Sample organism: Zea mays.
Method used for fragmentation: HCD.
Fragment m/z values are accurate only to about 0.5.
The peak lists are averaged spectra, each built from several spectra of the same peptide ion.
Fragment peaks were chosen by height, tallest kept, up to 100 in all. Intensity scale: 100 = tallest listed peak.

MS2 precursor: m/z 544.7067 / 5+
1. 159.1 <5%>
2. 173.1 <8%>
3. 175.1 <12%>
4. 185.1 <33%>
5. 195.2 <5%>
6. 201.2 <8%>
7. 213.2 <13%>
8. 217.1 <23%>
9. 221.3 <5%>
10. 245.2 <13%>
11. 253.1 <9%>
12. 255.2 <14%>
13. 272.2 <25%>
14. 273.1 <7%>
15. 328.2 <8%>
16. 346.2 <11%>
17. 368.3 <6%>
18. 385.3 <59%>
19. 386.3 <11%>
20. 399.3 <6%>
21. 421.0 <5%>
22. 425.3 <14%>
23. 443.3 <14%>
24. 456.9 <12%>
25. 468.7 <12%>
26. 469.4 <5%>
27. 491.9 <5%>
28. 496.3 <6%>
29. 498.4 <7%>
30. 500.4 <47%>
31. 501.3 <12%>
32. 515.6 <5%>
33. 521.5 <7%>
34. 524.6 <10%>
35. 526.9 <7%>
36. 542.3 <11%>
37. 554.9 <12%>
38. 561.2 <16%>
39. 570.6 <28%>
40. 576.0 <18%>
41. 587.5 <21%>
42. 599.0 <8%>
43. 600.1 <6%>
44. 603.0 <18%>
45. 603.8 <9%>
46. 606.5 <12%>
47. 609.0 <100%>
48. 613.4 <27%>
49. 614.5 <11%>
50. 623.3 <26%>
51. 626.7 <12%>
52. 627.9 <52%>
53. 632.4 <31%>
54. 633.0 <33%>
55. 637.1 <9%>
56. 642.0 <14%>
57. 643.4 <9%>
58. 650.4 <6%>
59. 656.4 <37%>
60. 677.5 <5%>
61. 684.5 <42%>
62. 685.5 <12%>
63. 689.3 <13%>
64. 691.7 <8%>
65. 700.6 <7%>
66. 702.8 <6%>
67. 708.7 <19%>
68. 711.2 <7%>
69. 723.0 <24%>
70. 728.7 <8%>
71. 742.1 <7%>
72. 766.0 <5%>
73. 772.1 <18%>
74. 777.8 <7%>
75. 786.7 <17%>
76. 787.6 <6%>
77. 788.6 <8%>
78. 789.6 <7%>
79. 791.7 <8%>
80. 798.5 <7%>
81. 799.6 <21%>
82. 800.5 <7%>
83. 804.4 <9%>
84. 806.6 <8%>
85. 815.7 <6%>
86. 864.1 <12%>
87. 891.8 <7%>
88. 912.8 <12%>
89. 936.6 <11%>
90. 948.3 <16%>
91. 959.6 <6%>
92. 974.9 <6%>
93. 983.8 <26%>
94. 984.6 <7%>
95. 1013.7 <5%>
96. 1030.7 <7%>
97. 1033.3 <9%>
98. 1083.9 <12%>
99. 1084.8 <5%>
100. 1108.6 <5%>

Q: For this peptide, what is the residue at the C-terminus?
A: Arginine (R)

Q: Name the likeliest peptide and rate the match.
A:
1) VLPPFTVAAVLRPIHGDHDAIDLPR, probability 99%

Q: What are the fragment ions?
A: y1 175.1, a2 185.1, b2-H2O 195.2, b2 213.2, y2 272.2, y3-NH3 368.3, y3 385.3, y3 isotope 386.3, y4 500.4, y4 isotope 501.3, y10++ or b11++ 554.9, y15+++ 576.0, y16+++ 609.0, y5 613.4, y5 isotope 614.5, y11++ 623.3, y17+++ 632.4, b12++ 633.0, y18+++ 656.4, y6 684.5, y6 isotope 685.5, y13++ 728.7, y21+++ 772.1, y7 799.6, y7 isotope 800.5, y14++ or b15++ 806.6, y16++ 912.8, y8 936.6, y17++ 948.3, y18++ 983.8, y19++ 1033.3, y20++ 1083.9, y10 1108.6

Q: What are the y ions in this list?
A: y1, y2, y3, y4, y5, y6, y7, y8, y10, y11, y13, y15, y16, y17, y18, y19, y20 and y21.

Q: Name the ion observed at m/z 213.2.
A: m/z 213.2 is identified as b2, representing the first 2 residues (VL), charge 1+.

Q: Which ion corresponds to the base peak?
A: m/z 609.0, ion y16+++, the last 16 residues (VLRPIHGDHDAIDLPR), charge 3+.

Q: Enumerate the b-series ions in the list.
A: b2 and b12.